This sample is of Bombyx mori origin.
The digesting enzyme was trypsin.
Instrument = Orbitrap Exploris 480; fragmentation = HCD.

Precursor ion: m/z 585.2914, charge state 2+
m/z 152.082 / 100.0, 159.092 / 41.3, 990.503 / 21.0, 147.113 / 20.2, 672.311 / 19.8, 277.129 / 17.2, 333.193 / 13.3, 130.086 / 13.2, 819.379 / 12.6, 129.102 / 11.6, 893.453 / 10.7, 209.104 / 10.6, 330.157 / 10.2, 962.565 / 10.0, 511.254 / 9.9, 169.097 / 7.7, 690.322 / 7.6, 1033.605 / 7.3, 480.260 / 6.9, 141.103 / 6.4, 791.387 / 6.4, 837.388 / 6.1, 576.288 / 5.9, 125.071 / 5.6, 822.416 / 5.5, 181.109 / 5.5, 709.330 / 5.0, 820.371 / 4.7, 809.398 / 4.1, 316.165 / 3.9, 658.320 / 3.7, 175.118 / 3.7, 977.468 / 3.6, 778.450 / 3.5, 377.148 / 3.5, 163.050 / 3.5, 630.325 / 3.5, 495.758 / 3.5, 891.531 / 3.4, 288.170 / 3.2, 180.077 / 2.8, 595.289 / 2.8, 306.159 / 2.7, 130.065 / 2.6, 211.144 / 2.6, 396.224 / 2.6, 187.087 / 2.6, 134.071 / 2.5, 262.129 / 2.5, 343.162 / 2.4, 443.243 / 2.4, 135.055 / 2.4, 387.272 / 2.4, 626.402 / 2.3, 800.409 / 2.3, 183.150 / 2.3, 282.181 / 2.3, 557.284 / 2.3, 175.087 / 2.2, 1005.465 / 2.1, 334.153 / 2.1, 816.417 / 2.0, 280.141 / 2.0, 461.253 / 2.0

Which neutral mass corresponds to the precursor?
With 1.00728 as the proton mass, (m/z − 1.00728) × 2 = 1168.568 Da.

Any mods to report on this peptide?
Yes: acetylation on the N-terminus.

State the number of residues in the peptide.
Length: 9 residues.

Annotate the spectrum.
| m/z | ion |
|---|---|
| 147.113 | y1 +K |
| 333.193 | y2 +W |
| 480.260 | y3 +F |
| 595.289 | y4 +D |
| 709.330 | y5 +N |
| 822.416 | y6 +L |
| 893.453 | y7 +A |
| 990.503 | y8 +P |
| 495.758 | y8(2+) |
| 180.077 | b1 +[+42.0106]-H |
| 277.129 | b2 +P |
| 461.253 | b4 +AL |
| 690.322 | b6 +ND |
| 837.388 | b7 +F |
| 129.102 | y1-H2O |
| 130.086 | y1-NH3 |
| 316.165 | y2-NH3 |
| 330.157 | b3-H2O |
| 443.243 | b4-H2O |
| 557.284 | b5-H2O |
| 672.311 | b6-H2O |
| 819.379 | b7-H2O |
| 820.371 | b7-NH3 |
| 1005.465 | b8-H2O |
| 152.082 | a1 |
| 809.398 | a7 |
| 576.288 | prec-H2O(2+) |
| 141.103 | internal-PA-CO |
| 169.097 | internal-PA |
| 282.181 | internal-PAL |
| 306.159 | internal-FW-CO |
| 334.153 | internal-FW |
| 343.162 | internal-LND |
| 377.148 | internal-NDF |
| 396.224 | internal-PALN |
| 511.254 | internal-PALND |
| 658.320 | internal-PALNDF |
| 159.092 | imm. W |

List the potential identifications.
[+42.0106]-HPALNDFWK
Match probability: 85%
Also possible: nothing close